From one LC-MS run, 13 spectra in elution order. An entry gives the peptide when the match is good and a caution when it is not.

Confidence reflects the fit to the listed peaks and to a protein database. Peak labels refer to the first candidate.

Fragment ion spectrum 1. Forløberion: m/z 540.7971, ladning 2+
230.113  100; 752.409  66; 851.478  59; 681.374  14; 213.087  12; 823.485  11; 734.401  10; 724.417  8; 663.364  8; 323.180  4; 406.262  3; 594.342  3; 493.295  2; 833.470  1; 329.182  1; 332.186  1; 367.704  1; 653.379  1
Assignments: y2 at 230.11; y3 at 329.18; b1 at 406.26; b2 at 493.30; b3 at 594.34; b4 at 681.37; b5 at 752.41; b6 at 851.48; y2-17 at 213.09; b4-18 at 663.36; b5-18 at 734.40; b6-18 at 833.47; a4 at 653.38; a5 at 724.42; a6 at 823.49
Candidate: (tmtpro)-TSTSAVPN
P(correct): 0.99
Modified residues: a TMTpro tag on the N-terminus; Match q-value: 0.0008; Organism: Mus musculus; Measured neutral mass: 1079.580 Da

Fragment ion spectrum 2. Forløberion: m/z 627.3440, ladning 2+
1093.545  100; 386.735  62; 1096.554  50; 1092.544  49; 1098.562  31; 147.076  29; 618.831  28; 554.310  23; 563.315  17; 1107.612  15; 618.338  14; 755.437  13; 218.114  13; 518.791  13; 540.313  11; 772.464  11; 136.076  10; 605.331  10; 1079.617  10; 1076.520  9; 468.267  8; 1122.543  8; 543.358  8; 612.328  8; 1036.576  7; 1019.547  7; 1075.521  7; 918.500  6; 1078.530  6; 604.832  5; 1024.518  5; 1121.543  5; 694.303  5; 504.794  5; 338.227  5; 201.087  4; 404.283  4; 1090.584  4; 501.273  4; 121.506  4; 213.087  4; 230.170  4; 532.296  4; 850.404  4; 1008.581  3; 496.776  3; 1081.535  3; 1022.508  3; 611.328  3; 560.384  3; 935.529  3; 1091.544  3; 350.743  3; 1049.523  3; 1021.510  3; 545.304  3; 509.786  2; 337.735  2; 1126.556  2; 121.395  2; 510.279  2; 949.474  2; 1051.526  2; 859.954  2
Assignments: y1 at 147.08; y2 at 218.11; y6 at 694.30; y7 at 850.40; b1 at 404.28; b2 at 560.38; b4 at 772.46; b4^2 at 386.74; b5 at 935.53; b5^2 at 468.27; b6 at 1036.58; b6^2 at 518.79; b7 at 1107.61; b7^2 at 554.31; y2-17 at 201.09; b2-17 at 543.36; b4-17 at 755.44; b5-17 at 918.50; b6-17 at 1019.55; b6-18^2 at 509.79; b6-17^2 at 510.28; b7-17 at 1090.58; b7-18^2 at 545.30; a6 at 1008.58; a7 at 1079.62; prec-18^2 at 618.34; prec-17^2 at 618.83; internal-PD at 213.09; imm Y at 136.08
Candidate: (tmtpro)-VRPDYTAQ
P(correct): 0.98
Modified residues: a TMTpro tag on the N-terminus; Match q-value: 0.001; Organism: Mus musculus; Measured neutral mass: 1252.673 Da

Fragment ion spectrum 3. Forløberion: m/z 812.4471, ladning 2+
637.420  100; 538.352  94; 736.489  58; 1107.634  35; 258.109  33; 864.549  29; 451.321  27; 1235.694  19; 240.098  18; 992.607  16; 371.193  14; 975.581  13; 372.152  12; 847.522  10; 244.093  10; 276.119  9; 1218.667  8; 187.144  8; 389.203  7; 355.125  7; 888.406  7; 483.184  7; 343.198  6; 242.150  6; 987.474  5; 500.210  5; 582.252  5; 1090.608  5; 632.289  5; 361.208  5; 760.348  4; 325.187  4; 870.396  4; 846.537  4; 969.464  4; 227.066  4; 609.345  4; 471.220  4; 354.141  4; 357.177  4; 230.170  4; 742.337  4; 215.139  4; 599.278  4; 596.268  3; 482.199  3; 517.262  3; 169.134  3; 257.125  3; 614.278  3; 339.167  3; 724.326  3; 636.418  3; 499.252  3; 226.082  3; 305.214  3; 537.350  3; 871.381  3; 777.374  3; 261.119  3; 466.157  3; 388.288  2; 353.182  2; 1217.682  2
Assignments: y1 at 451.32; y2 at 538.35; y3 at 637.42; y4 at 736.49; y5 at 864.55; y6 at 992.61; y7 at 1107.63; y8 at 1235.69; b3 at 276.12; b4 at 389.20; b5 at 517.26; b6 at 632.29; b7 at 760.35; b8 at 888.41; b9 at 987.47; y5-18 at 846.54; y5-17 at 847.52; y6-17 at 975.58; y7-17 at 1090.61; y8-18 at 1217.68; y8-17 at 1218.67; y8-18^2 at 609.35; b3-18 at 258.11; b4-18 at 371.19; b5-18 at 499.25; b6-18 at 614.28; b7-18 at 742.34; b8-18 at 870.40; b8-17 at 871.38; b9-18 at 969.46; a4 at 361.21; internal-TI-28 at 187.14; internal-TI at 215.14; internal-IQ at 242.15; internal-QD at 244.09; internal-QQ at 257.13; internal-TIQ-18 at 325.19; internal-TIQ at 343.20; internal-IQD at 357.18; internal-QDQ at 372.15; internal-DQQV at 471.22; internal-QDQQ at 500.21; cleaved tag at 305.21
Candidate: SSTIQDQQVVSK(tmtpro)
P(correct): 0.99
Modified residues: a TMTpro tag on K12; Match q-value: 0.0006; Organism: Mus musculus; Measured neutral mass: 1622.880 Da

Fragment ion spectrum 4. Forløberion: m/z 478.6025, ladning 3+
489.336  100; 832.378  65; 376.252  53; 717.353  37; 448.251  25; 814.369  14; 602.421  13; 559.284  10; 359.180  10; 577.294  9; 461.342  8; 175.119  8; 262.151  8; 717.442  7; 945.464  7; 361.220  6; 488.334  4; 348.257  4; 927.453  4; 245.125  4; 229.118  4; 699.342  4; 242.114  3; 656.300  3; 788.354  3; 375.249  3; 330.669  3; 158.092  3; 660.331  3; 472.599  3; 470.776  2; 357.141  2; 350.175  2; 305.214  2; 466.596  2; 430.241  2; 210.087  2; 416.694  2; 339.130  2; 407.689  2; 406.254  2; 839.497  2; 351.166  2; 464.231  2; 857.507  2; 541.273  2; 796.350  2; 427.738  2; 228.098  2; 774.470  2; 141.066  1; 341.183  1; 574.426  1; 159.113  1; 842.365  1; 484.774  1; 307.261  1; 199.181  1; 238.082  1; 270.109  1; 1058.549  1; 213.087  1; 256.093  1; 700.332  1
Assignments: y1 at 175.12; y2 at 262.15; y3 at 361.22; y4 at 448.25; y5 at 577.29; y6 at 660.33; y6^2 at 330.67; y7 at 717.35; y7^2 at 359.18; y8 at 832.38; y8^2 at 416.69; y9 at 945.46; y10 at 1058.55; b1 at 376.25; b2 at 489.34; b3 at 602.42; b4 at 717.44; b5 at 774.47; b6 at 857.51; y1-17 at 158.09; y2-17 at 245.13; y4-18 at 430.24; y5-18 at 559.28; y7-18 at 699.34; y7-17 at 700.33; y7-18^2 at 350.18; y8-18 at 814.37; y8-18^2 at 407.69; y9-18 at 927.45; y9-18^2 at 464.23; b6-18 at 839.50; a1 at 348.26; a2 at 461.34; a3 at 574.43; prec-18^3 at 472.60; internal-GT(-h2o) at 141.07; internal-T(-h2o)E at 213.09; internal-ID at 229.12; internal-DGT(-h2o)-18 at 238.08; internal-DGT(-h2o) at 256.09; internal-GT(-h2o)E at 270.11; internal-GT(-h2o)ES at 357.14; cleaved tag at 305.21
Candidate: (tmtpro)-AIIDGT(-h2o)ESVSR
P(correct): 0.85
Modified residues: a TMTpro tag on the N-terminus and dehydration on T6; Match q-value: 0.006; Organism: Mus musculus; Measured neutral mass: 1432.786 Da

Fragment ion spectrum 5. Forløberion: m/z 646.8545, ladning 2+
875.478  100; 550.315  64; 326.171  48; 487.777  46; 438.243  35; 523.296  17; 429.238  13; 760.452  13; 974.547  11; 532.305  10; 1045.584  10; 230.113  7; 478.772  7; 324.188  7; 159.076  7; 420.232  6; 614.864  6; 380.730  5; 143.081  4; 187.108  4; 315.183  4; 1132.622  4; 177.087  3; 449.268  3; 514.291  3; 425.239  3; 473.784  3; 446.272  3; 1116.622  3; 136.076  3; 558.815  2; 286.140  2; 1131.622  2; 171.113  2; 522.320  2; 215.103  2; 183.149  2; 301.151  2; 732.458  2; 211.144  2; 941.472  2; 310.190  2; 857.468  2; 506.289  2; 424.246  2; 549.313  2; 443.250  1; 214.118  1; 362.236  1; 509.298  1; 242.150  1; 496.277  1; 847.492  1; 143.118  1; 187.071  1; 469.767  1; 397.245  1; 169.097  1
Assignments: y2 at 177.09; b1 at 362.24; b2 at 449.27; b3 at 550.32; b5 at 760.45; b6 at 875.48; b7 at 974.55; b8 at 1045.58; b9 at 1116.62; y2-18 at 159.08; y3-18 at 230.11; y4-18 at 301.15; b3-18 at 532.31; b6-18 at 857.47; a3 at 522.32; a5 at 732.46; internal-AA at 143.08; internal-VA-28 at 143.12; internal-VA at 171.11; internal-PL-28 at 183.15; internal-DV-28 at 187.11; internal-PL at 211.14; internal-AAA at 214.12; internal-DV at 215.10; internal-VAA at 242.15; internal-STP at 286.14; internal-PLD at 326.17; internal-PLDV at 425.24; internal-PLDVA at 496.28
Candidate: (tmtpro)-GSTPLDVAAAS
P(correct): 0.99
Modified residues: a TMTpro tag on the N-terminus; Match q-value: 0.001; Measured neutral mass: 1291.694 Da

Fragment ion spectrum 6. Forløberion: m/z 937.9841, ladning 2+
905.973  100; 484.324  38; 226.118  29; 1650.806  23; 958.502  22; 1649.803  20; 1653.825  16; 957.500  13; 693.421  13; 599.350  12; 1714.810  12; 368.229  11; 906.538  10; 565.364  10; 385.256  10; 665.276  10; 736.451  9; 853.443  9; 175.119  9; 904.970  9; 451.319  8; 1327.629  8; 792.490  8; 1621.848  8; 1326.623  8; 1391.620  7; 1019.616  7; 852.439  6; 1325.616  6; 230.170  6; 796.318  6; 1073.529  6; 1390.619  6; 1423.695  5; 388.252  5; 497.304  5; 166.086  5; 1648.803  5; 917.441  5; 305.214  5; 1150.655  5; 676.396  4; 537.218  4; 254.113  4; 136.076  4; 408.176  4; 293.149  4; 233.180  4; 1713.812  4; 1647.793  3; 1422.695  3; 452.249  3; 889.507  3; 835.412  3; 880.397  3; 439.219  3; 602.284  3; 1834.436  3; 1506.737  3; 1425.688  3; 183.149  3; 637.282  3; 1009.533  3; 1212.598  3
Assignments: y1 at 175.12; y3 at 385.26; y4 at 484.32; y5 at 599.35; y9 at 957.50; b1 at 452.25; y3-17 at 368.23; b5-64 at 852.44; b10-64 at 1325.62; prec-64^2 at 904.97; imm Y at 136.08; cleaved tag at 305.21; b5-64 isotope at 853.44; y9 isotope at 958.50; b10-64 isotope at 1326.62; b10-64 2nd isotope at 1327.63
Candidate: (tmtpro)-M(ox)YSVDGVSDDVPIR with an M+2 precursor
P(correct): 0.65
Measured neutral mass: 1873.954 Da (M+2 peak)

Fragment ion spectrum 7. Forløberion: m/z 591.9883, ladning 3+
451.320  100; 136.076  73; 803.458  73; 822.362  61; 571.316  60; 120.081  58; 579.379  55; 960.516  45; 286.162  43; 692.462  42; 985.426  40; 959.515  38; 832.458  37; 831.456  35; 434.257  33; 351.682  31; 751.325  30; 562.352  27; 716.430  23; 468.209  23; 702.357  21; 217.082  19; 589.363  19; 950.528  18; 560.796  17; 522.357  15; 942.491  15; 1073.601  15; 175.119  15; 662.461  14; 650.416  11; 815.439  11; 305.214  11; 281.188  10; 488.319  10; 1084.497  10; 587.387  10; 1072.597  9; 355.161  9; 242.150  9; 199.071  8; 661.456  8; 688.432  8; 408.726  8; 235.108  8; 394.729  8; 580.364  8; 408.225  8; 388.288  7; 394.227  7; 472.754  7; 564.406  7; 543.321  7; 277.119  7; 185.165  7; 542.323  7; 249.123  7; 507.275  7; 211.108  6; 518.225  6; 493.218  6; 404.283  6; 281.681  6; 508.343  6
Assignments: y1 at 175.12; y4 at 488.32; y5 at 587.39; y6 at 716.43; y7 at 831.46; y8 at 959.52; y9 at 1072.60; b1 at 434.26; b2 at 571.32; b2^2 at 286.16; b3 at 702.36; b3^2 at 351.68; b4 at 815.44; b4^2 at 408.23; y8-17 at 942.49; a2 at 543.32; cleaved tag at 305.21; y7 isotope at 832.46; y8 isotope at 960.52
Candidate: (tmtpro)-EHMIQN(deam)EVSILR
P(correct): 0.99
Modified residues: a TMTpro tag on the N-terminus and deamidation on N6; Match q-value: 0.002; Organism: Mus musculus; Measured neutral mass: 1772.943 Da

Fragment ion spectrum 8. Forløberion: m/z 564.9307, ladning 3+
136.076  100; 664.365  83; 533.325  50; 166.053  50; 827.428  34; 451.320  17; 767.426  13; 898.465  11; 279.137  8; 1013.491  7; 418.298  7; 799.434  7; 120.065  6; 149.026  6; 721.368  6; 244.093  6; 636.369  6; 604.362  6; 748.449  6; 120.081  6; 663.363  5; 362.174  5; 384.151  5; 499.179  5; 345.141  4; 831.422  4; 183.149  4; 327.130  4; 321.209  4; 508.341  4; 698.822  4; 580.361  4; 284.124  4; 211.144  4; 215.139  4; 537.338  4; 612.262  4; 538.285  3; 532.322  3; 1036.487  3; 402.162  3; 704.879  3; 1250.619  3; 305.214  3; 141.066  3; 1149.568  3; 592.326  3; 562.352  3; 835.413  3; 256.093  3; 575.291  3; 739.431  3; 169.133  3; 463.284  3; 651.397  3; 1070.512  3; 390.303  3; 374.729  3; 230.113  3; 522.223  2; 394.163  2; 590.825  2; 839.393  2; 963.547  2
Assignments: y1 at 166.05; y2 at 279.14; y3 at 394.16; y4 at 522.22; b1 at 418.30; b2 at 533.33; b3 at 664.37; b4 at 827.43; b5 at 898.47; b6 at 1013.49; b7 at 1070.51; y2-64 at 215.14; a1 at 390.30; a3 at 636.37; a4 at 799.43; internal-TQ at 230.11; internal-QD at 244.09; internal-TQD-18 at 327.13; internal-TQD at 345.14; internal-DGTQ at 402.16; imm Y at 136.08; cleaved tag at 305.21
Candidate: (tmtpro)-IDMYADGTQDLM(ox)
P(correct): 0.99
Modified residues: a TMTpro tag on the N-terminus and oxidation on M12; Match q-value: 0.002; Organism: Mus musculus; Measured neutral mass: 1691.770 Da

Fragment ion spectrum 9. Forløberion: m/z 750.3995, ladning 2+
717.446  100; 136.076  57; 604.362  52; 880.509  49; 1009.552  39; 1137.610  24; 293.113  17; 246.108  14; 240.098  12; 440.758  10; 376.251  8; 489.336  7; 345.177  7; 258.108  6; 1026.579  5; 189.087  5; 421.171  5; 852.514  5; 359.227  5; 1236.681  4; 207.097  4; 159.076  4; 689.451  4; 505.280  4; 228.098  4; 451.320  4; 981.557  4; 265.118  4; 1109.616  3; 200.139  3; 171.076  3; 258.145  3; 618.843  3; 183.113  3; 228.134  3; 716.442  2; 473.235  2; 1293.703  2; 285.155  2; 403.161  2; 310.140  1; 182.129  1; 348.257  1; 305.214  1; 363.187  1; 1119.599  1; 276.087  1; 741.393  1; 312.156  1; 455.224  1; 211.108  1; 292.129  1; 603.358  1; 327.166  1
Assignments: y2 at 207.10; y4 at 363.19; b1 at 376.25; b2 at 489.34; b3 at 604.36; b4 at 717.45; b5 at 880.51; b6 at 1009.55; b7 at 1137.61; b8 at 1236.68; b9 at 1293.70; y2-18 at 189.09; y3-18 at 246.11; y4-18 at 345.18; y5-18 at 473.24; b7-18 at 1119.60; a1 at 348.26; a4 at 689.45; a5 at 852.51; a6 at 981.56; a7 at 1109.62; prec-18^2 at 741.39; internal-GT at 159.08; internal-QV-28 at 200.14; internal-QV at 228.13; internal-EQ-18 at 240.10; internal-EQ at 258.11; internal-VGT at 258.15; internal-YE-28 at 265.12; internal-QVG at 285.16; internal-YE at 293.11; internal-YEQ-18 at 403.16; internal-YEQ at 421.17; imm Y at 136.08; cleaved tag at 305.21
Candidate: (tmtpro)-AIDIYEQVGTS
P(correct): 0.99
Modified residues: a TMTpro tag on the N-terminus; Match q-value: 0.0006; Organism: Mus musculus; Measured neutral mass: 1498.784 Da

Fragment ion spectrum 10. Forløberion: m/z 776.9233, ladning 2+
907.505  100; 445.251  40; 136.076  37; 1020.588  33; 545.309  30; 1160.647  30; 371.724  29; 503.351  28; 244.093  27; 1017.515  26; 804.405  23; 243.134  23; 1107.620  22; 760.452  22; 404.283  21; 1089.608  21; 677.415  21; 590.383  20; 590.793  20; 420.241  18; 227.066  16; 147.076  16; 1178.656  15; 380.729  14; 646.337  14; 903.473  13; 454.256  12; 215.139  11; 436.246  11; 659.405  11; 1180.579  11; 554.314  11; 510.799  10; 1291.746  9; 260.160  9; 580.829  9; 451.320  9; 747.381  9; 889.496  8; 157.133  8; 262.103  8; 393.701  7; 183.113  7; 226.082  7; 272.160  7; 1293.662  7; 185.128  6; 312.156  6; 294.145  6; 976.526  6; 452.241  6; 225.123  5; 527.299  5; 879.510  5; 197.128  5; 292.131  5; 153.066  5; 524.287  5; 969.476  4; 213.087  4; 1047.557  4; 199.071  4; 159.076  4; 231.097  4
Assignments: y2 at 262.10; y6 at 646.34; b1 at 404.28; b2 at 503.35; b3 at 590.38; b4 at 677.42; b6 at 907.51; b7 at 1020.59; b8 at 1107.62; b9 at 1178.66; b10 at 1291.75; y2-18 at 244.09; b4-18 at 659.41; b5-18 at 760.45; b6-18 at 889.50; b8-18 at 1089.61; b9-18 at 1160.65; a6 at 879.51; internal-AL-28 at 157.13; internal-SA at 159.08; internal-AL at 185.13; internal-TE-18 at 213.09; internal-EL-28 at 215.14; internal-EL-18 at 225.12; internal-TE at 231.10; internal-EL at 243.13; internal-LSA at 272.16
Candidate: (tmtpro)-VVSSTELSALEN
P(correct): 0.99
Modified residues: a TMTpro tag on the N-terminus; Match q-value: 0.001; Organism: Mus musculus; Measured neutral mass: 1551.832 Da

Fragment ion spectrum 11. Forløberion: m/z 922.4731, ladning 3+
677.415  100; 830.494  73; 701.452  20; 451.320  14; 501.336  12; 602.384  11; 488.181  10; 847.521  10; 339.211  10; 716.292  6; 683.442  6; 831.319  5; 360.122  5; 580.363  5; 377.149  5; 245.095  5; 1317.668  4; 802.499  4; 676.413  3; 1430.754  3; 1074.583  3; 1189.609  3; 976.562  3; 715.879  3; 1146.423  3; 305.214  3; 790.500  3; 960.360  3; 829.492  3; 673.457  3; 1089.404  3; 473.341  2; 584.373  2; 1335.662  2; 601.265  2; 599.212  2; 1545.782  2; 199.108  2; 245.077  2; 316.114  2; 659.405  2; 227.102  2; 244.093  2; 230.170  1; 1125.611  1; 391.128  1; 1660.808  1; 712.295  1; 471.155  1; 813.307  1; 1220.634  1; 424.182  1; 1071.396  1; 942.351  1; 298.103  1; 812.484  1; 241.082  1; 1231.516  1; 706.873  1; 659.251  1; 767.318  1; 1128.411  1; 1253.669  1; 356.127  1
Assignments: y1 at 451.32; y2 at 580.36; y3 at 677.42; y3^2 at 339.21; y4 at 790.50; y5 at 847.52; y6 at 976.56; y8 at 1220.63; y9 at 1335.66; b2 at 501.34; b3 at 602.38; b4 at 701.45; b5 at 830.49; b7 at 1074.58; b8 at 1189.61; b9 at 1317.67; b10 at 1430.75; b11 at 1545.78; b12 at 1660.81; y3-18 at 659.41; b3-18 at 584.37; b4-18 at 683.44; b5-18 at 812.48; b8-64 at 1125.61; b9-64 at 1253.67; a2 at 473.34; a4 at 673.46; a5 at 802.50; internal-EP-28 at 199.11; internal-EP at 227.10; internal-DQ at 244.09; internal-DE at 245.08; internal-PM(ox) at 245.10; internal-EEG-18 at 298.10; internal-EEG at 316.11; internal-PM(ox)D at 360.12; internal-M(ox)DQ at 391.13; internal-PM(ox)DQ at 488.18; internal-PM(ox)DQL at 601.27; internal-PM(ox)DQLD at 716.29; cleaved tag at 305.21
Candidate: (tmtpro)-PVTVEPM(ox)DQLDDEEGLPEK(tmtpro)
P(correct): 0.95
Modified residues: a TMTpro tag on the N-terminus, oxidation on M7 and a TMTpro tag on K19; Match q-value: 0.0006; Organism: Mus musculus; Measured neutral mass: 2764.397 Da

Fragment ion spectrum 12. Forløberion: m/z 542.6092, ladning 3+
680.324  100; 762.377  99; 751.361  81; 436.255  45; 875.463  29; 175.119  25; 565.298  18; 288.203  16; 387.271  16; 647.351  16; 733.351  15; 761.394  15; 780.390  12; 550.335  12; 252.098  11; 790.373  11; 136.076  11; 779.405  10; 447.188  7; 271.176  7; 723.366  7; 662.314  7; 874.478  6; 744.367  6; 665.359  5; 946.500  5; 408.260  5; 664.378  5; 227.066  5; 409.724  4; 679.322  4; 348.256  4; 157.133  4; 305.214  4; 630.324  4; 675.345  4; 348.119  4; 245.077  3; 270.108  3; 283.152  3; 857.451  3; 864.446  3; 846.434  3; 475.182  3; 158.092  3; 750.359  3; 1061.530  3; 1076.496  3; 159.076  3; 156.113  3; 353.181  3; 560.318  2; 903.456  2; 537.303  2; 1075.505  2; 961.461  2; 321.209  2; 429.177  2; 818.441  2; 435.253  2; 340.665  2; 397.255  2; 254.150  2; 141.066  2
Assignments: y1 at 175.12; y2 at 288.20; y3 at 387.27; y4 at 550.34; y5 at 647.35; y6 at 762.38; y7 at 875.46; y8 at 946.50; y9 at 1061.53; b1 at 436.26; b2 at 565.30; b3 at 680.32; b4 at 751.36; b5 at 864.45; b7 at 1076.50; y1-17 at 158.09; y2-17 at 271.18; y5-17 at 630.32; y6-18 at 744.37; y7-18 at 857.45; b3-18 at 662.31; b4-18 at 733.35; b5-18 at 846.43; b6-18 at 961.46; a1 at 408.26; a2 at 537.30; a4 at 723.37; internal-ED-18 at 227.07; internal-ED at 245.08; internal-DN(-nh3)YV at 475.18; imm Y at 136.08; cleaved tag at 305.21
Candidate: (tmtpro)-MEDALDN(-nh3)YVIR
P(correct): 0.75
Measured neutral mass: 1624.806 Da

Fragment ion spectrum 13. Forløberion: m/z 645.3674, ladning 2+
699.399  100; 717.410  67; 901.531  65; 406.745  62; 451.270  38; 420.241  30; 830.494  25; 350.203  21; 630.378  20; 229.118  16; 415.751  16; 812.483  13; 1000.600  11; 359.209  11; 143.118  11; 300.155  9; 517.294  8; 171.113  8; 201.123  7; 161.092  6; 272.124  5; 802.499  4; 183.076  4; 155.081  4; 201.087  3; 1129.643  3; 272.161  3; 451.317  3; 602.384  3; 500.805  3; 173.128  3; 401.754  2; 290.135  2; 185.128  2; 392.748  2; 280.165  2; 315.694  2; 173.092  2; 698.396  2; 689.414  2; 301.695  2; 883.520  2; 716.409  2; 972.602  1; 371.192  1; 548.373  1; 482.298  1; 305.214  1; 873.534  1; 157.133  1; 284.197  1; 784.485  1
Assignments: y2 at 161.09; y3 at 290.14; b1 at 420.24; b2 at 517.29; b3 at 630.38; b4 at 717.41; b5 at 830.49; b6 at 901.53; b7 at 1000.60; b8 at 1129.64; y3-18 at 272.12; y4-18 at 371.19; b4-18 at 699.40; b5-18 at 812.48; b6-18 at 883.52; a3 at 602.38; a4 at 689.41; a5 at 802.50; a6 at 873.53; a7 at 972.60; internal-AV-28 at 143.12; internal-IA-28 at 157.13; internal-AV at 171.11; internal-EA-28 at 173.09; internal-LS-28 at 173.13; internal-EA-18 at 183.08; internal-IA at 185.13; internal-EA at 201.09; internal-LS at 201.12; internal-VE at 229.12; internal-SIA at 272.16; internal-IAV at 284.20; internal-AVE at 300.16; internal-PLSIA at 482.30; cleaved tag at 305.21
Candidate: (tmtpro)-DPLSIAVEAA
P(correct): 0.99
Modified residues: a TMTpro tag on the N-terminus; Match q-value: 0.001; Organism: Mus musculus; Measured neutral mass: 1288.720 Da

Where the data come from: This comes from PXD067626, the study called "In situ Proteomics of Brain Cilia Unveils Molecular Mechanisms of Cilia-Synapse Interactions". In terms of species, the sample is from Mus musculus. Recorded for this sample: extract: streptavidin-enriched biotinylated proteins; fraction: fraction 3. The digestion used trypsin. Precursors were fragmented using HCD.